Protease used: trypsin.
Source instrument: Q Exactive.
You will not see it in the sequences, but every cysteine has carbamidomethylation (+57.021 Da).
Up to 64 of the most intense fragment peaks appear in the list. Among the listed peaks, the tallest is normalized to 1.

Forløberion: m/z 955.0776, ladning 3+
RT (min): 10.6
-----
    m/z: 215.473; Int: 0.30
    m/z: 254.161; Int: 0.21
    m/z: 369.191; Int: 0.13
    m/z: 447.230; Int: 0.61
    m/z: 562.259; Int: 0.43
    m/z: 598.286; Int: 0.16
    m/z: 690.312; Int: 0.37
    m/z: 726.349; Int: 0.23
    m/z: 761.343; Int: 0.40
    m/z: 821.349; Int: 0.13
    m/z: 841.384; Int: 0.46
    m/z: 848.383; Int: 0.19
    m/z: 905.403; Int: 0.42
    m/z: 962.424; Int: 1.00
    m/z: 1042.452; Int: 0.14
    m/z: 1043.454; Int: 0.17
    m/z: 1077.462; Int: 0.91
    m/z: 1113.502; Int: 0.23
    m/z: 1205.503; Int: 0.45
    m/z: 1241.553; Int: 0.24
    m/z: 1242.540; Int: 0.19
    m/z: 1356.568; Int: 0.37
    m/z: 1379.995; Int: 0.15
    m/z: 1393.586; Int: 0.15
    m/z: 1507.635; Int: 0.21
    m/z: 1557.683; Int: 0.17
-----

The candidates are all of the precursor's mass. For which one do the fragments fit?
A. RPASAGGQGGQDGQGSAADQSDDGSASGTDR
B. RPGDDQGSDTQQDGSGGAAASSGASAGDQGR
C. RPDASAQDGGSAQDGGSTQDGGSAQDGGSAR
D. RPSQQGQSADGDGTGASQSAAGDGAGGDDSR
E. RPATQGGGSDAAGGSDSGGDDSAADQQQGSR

Answer: C, RPDASAQDGGSAQDGGSTQDGGSAQDGGSAR. In terms of matched b and y ions, the counts are 1 for A, 4 for B, 21 for C, 1 for D and 2 for E.

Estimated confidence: 0.99
Identified fragments: 254.161 -> b2, 369.191 -> b3, 447.230 -> y5, 562.259 -> y6, 598.286 -> b6, 690.312 -> y7, 726.349 -> b7, 761.343 -> y8, 821.349 -> b18-NH3 2+, 841.384 -> b8, 848.383 -> y9, 905.403 -> y10, 962.424 -> y11, 1042.452 -> b11, 1043.454 -> b11 13C, 1077.462 -> y12, 1113.502 -> b12, 1205.503 -> y13, 1241.553 -> b13, 1356.568 -> b14, 1393.586 -> y15, 1507.635 -> y17, 1557.683 -> b17